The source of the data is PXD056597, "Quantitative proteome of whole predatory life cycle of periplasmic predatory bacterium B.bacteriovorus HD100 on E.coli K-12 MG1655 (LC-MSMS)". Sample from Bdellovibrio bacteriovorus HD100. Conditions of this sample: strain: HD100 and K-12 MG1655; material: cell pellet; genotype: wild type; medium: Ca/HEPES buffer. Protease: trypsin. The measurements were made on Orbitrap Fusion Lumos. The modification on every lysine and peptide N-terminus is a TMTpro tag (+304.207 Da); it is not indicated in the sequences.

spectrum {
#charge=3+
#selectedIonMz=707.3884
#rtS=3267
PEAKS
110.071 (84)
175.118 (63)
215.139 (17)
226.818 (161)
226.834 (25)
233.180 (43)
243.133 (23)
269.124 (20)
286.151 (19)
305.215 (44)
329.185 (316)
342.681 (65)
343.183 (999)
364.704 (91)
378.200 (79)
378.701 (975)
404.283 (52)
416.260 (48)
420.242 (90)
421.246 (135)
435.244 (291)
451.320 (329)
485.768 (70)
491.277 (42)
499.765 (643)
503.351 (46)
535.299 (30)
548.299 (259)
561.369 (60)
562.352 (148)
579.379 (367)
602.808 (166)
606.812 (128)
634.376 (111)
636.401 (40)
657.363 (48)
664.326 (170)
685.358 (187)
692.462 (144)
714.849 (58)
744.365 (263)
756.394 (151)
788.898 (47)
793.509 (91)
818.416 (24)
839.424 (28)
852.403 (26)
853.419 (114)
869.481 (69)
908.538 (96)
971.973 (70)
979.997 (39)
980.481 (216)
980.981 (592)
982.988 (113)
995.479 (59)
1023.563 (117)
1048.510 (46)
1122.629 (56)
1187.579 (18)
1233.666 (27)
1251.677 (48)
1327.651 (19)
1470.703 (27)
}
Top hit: DAGHAIEVDDTIQK
Confidence in the match: 0.99
Chemical formula: C79[13C]14H152N20[15N]4O31
Monoisotopic mass: 2119.1406 Da
Precursor error: +1.3 ppm
Cleavages seen: 13 of 13
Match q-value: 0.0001
Fragment matches:
110.07	Imm-H
215.14	internal TI
243.13	internal IE
305.22	cleaved tag
343.18	b(4)^2
378.70	b(5)^2
420.24	b(1)
435.24	b(6)^2
451.32	y(1)
491.28	b(2)
499.77	b(7)^2
548.30	b(3)
561.37	y(2)-18
562.35	y(2)-17
579.38	y(2)
606.81	b(9)^2
657.36	a(4)
664.33	b(10)^2
685.36	b(4)
692.46	y(3)
714.85	b(11)^2
756.39	b(5)
793.51	y(4)
869.48	b(6)
908.54	y(5)
1023.56	y(6)
1122.63	y(7)
1233.67	y(8)-18
1251.68	y(8)
1327.65	b(10)
Further peaks fit a co-eluting peptide: LSEPADRETMAAELQR [z=3] - y(1) 175.12, y(3) 416.26, b(3) 634.38, y(7) 818.42, y(9) 1048.51